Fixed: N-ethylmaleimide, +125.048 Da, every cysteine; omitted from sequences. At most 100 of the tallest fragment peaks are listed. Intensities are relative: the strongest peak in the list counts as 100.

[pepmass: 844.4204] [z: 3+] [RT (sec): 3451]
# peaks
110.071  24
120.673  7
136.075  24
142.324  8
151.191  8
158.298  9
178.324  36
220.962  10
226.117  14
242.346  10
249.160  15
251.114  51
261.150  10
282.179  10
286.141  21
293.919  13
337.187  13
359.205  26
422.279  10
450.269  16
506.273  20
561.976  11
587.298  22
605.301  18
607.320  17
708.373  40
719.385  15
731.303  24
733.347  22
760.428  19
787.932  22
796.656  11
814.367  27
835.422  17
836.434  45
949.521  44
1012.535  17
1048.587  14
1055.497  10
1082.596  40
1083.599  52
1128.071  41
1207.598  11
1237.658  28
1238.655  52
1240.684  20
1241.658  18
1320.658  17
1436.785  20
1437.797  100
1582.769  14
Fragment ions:
mz,ion
359.21,y3
506.27,y4
607.32,y5
708.37,y6
836.43,y7
949.52,y8
1048.59,y9
1128.07,y21^2
1582.77,b15
733.35,b14-H2O^2
249.16,a2
136.08,imm. Y
Best hit: YINASRPGEASSSYVLQTTFPSR (0.90)
Formula: C111H171N31O37
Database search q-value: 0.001
Precursor neutral mass: 2530.239 Da
Residues whose order the peaks leave open: Y1-I2, N3-Y14, P21-R23

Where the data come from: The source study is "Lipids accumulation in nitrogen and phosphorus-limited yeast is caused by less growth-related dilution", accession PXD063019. Species in the dataset: Yarrowia lipolytica and Rhodotorula toruloides. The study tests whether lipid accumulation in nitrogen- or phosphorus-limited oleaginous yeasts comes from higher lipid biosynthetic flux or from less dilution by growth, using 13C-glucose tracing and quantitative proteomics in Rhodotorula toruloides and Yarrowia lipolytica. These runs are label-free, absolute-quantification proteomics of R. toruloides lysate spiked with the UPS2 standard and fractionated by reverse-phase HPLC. Experimental condition: strain: IFO0880; material: cells; method: label-free data-dependent acquisition, Orbitrap Fusion Lumos. Digestion enzyme: trypsin. Fragmentation mode: HCD.